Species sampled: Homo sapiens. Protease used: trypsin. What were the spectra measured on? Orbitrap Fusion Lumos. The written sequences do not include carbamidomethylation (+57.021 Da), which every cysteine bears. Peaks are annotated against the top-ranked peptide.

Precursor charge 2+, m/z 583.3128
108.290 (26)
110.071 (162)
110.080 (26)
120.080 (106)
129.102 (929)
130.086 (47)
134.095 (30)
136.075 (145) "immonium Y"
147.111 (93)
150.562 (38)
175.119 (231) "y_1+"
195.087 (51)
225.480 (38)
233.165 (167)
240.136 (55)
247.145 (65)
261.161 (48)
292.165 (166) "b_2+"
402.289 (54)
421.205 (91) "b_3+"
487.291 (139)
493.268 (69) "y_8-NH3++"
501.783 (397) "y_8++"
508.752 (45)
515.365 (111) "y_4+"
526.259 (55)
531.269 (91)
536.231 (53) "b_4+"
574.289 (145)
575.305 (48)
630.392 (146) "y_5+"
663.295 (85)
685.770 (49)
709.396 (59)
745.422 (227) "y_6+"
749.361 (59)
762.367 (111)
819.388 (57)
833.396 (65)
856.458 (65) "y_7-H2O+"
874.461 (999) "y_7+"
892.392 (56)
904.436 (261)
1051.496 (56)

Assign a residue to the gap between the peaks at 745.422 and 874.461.
For a gap of 129.039, the match is glutamate (E), with residue mass 129.043.

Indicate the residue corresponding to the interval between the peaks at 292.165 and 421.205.
Gap: 129.040 | Match: glutamate (E) | Residue mass: 129.043

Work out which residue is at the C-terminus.
Arginine, written R.

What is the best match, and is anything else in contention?
YKEDDLVKR (very strong)

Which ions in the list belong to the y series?
y1, y4, y5, y6, y7 and y8.